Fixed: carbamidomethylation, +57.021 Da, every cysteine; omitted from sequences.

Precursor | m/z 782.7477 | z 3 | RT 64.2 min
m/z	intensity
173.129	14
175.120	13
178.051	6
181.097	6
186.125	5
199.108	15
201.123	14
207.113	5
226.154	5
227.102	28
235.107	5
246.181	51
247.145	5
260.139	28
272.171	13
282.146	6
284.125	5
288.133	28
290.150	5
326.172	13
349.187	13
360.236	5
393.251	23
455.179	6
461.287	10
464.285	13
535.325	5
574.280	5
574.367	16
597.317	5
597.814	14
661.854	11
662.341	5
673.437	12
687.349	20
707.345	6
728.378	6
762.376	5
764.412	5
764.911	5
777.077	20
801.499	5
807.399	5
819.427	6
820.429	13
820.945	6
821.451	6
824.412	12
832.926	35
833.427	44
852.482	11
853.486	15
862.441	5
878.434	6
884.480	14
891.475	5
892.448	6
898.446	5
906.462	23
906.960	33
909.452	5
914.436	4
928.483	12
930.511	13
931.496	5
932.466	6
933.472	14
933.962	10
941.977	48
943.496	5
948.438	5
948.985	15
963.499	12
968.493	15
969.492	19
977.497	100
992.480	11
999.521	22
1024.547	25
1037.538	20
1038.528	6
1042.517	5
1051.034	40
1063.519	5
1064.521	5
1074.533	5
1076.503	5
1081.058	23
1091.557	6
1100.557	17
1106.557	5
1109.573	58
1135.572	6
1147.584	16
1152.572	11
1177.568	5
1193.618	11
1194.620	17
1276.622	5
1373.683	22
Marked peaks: 246.181 y2+ +VK; 393.251 y3+ +F; 464.285 y4+ +A; 535.325 y5+ +A; 1024.547 y10+; 728.378 y13++ +FRQ; 884.480 y16++ +QLA; 948.985 y17++ +Q(+0.98); 999.521 y18++ +T; 1081.058 y19++ +Y; 1109.573 y20++ +G; 186.125 b2+ +KG; 349.187 b3+ +Y; 707.345 b6+ +TQ(+0.98)Q; 820.429 b7+ +L; 1038.528 b9+ +AF; 1194.620 b10+ +R; 597.814 b10++; 661.854 b11++ +Q; 832.926 b15++; 906.462 b16++ +F; 941.977 b17++ +A; 977.497 b18++ +A; 1051.034 b19++ +F; 1100.557 b20++ +V; 1135.572 y11-NH3+; 824.412 b15-NH3++; 933.472 b17-NH3++; 968.493 b18-H2O++; 1042.517 b19-NH3++; 1091.557 b20-H2O++; 777.077 prec-NH3+++; 247.145 internal-FV; 290.150 internal-AFA; 833.427 b15++ iso1; 906.960 b16++ iso1
ID: KGYTQ(+0.98)QLAFRQPSSAFAAFVK
Estimated probability: 0.80
Runners-up: KGYTQQ(+0.98)LAFRQPSSAFAAFVK (0.15)
Too few site-determining ions to place the modification firmly.

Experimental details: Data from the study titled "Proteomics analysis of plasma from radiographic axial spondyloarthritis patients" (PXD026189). The specimen is from Homo sapiens. Recorded for this sample: material: depleted plasma; time: baseline; treatment: none (pre-treatment); clinical group: axial spondyloarthritis, non-responder. Peptides were generated by digestion with trypsin. Instrument = Q Exactive HF.